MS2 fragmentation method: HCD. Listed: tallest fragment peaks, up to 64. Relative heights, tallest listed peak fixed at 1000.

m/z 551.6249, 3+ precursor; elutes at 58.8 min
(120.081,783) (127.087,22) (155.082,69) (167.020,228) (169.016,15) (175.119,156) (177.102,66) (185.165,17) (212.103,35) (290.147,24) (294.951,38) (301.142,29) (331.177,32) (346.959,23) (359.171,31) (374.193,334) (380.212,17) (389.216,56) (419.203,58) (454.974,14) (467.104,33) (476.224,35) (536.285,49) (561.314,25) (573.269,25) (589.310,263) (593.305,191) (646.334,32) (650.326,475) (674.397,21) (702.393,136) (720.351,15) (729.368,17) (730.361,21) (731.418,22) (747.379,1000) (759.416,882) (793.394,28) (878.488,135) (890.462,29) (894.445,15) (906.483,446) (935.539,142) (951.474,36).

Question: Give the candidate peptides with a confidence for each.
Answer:
1. RFDGLLGFPGGFVDR [99%]

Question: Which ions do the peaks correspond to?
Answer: 120.081 [Imm-F] | 127.087 [int(PG-CO)] | 155.082 [int(PG)] | 175.119 [y1] | 212.103 [int(PGG)] | 290.147 [y2] | 359.171 [int(GFPG)] | 374.193 [y7²⁺] | 380.212 [b7²⁺] | 389.216 [y3] | 419.203 [b3] | 476.224 [b4] | 536.285 [y4] | 561.314 [a5] | 573.269 [int(PGGFVD)] | 589.310 [b5] | 593.305 [y5] | 650.326 [y6] | 674.397 [a6] | 702.393 [b6] | 729.368 [y7-H2O] | 731.418 [a7] | 747.379 [y7] | 759.416 [b7] | 878.488 [a8] | 894.445 [y8] | 906.483 [b8] | 951.474 [y9]

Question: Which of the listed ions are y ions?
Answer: y1, y2, y3, y4, y5, y6, y7, y8 and y9.

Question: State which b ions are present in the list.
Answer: b3, b4, b5, b6, b7 and b8.

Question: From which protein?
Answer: Tudor-interacting repair regulator protein (NUDT16L1, Q9BRJ7), residues 55 to 69.